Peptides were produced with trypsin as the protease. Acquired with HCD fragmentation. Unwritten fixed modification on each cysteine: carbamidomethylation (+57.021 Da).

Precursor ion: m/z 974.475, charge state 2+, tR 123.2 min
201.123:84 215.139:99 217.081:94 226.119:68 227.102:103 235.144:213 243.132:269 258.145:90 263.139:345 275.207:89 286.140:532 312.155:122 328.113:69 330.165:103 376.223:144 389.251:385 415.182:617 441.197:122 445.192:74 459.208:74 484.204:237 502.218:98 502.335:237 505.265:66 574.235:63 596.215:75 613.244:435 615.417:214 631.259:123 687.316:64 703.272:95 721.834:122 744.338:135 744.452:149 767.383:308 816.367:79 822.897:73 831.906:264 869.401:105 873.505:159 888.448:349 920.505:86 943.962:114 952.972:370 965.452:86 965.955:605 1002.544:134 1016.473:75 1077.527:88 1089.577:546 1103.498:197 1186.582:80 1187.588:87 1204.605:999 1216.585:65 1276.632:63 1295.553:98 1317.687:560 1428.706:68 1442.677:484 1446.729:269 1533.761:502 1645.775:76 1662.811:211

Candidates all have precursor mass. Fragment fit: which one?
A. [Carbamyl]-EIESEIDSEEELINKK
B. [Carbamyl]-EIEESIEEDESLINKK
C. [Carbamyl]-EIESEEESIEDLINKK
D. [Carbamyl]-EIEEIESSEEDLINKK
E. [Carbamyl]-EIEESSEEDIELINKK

Answer A: [Carbamyl]-EIESEIDSEEELINKK.

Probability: 99%
Assigned peaks: 275.207 = y2 | 389.251 = y3 | 502.335 = y4 | 615.417 = y5 | 873.505 = y7 | 1002.544 = y8 | 1089.577 = y9 | 1204.605 = y10 | 1317.687 = y11 | 1446.729 = y12 | 1533.761 = y13 | 767.383 = y13²⁺ | 1662.811 = y14 | 831.906 = y14²⁺ | 888.448 = y15²⁺ | 286.140 = b2 | 415.182 = b3 | 502.218 = b4 | 631.259 = b5 | 744.338 = b6 | 1187.588 = y10-NH3 | 1645.775 = y14-NH3 | 822.897 = y14-H2O²⁺ | 484.204 = b4-H2O | 613.244 = b5-H2O | 258.145 = a2 | 965.955 = p-NH3²⁺ | 215.139 = IE-CO internal | 217.081 = ES internal | 243.132 = IE internal | 312.155 = IES-H2O internal | 330.165 = IES internal | 445.192 = SEID internal | 459.208 = IESE internal